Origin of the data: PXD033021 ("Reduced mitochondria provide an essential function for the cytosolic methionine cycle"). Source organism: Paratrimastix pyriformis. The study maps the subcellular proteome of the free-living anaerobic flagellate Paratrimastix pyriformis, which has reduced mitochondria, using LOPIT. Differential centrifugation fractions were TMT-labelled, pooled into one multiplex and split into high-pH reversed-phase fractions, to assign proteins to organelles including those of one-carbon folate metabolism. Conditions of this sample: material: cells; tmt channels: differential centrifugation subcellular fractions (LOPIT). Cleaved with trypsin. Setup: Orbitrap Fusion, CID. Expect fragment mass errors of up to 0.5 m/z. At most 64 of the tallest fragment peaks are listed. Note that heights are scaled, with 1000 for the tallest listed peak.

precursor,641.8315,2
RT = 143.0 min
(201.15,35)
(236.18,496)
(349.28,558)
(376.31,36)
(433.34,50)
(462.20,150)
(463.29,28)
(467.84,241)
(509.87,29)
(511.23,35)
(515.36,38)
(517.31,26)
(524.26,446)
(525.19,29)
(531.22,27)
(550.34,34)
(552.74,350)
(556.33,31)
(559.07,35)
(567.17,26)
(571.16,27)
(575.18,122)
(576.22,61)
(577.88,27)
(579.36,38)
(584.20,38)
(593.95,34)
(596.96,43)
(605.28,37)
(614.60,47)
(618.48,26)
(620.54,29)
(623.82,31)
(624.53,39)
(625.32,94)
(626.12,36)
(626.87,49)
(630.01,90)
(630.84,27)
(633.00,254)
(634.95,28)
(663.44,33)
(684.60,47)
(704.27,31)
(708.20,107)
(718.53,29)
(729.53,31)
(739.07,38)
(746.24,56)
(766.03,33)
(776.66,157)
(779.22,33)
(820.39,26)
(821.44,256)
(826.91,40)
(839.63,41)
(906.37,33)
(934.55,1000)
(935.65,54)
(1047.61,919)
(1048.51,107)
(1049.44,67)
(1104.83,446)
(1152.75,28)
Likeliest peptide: (tmt)-DAYEIILGC(cam)
Reliability: 99%
Mods: a TMT 6/10/11-plex tag on the N-terminus and carbamidomethylation on C9
Theoretical neutral mass: 1281.6478 Da
Precursor error: +0.5 ppm
Explained intensity: 62%
Bond coverage: 6 of 8
Protein: Acetyl-CoA synthetase (PAPYR_1269, A0ABQ8UX06)
Residues: 726-734
Peptide ends: one end was not made by the enzyme
Residues whose order the peaks leave open: D1-Y3
Annotation:
(201.15,35) = ?
(236.18,496) = y(2)
(349.28,558) = y(3)
(376.31,36) = ?
(433.34,50) = ?
(462.20,150) = y(4)
(463.29,28) = y(4)+i
(467.84,241) = ?
(509.87,29) = ?
(511.23,35) = ?
(515.36,38) = ?
(517.31,26) = ?
(524.26,446) = ?
(525.19,29) = ?
(531.22,27) = ?
(550.34,34) = ?
(552.74,350) = ?
(556.33,31) = ?
(559.07,35) = ?
(567.17,26) = ?
(571.16,27) = ?
(575.18,122) = y(5)
(576.22,61) = y(5)+i
(577.88,27) = ?
(579.36,38) = b(3)
(584.20,38) = ?
(593.95,34) = ?
(596.96,43) = ?
(605.28,37) = ?
(614.60,47) = ?
(618.48,26) = ?
(620.54,29) = ?
(623.82,31) = ?
(624.53,39) = ?
(625.32,94) = ?
(626.12,36) = ?
(626.87,49) = ?
(630.01,90) = ?
(630.84,27) = ?
(633.00,254) = prec-18^2
(634.95,28) = ?
(663.44,33) = ?
(684.60,47) = ?
(704.27,31) = y(6)
(708.20,107) = b(4)
(718.53,29) = ?
(729.53,31) = ?
(739.07,38) = ?
(746.24,56) = ?
(766.03,33) = ?
(776.66,157) = ?
(779.22,33) = ?
(820.39,26) = ?
(821.44,256) = b(5)
(826.91,40) = ?
(839.63,41) = ?
(906.37,33) = ?
(934.55,1000) = b(6)
(935.65,54) = b(6)+i
(1047.61,919) = b(7)
(1048.51,107) = b(7)+i
(1049.44,67) = ?
(1104.83,446) = b(8)
(1152.75,28) = ?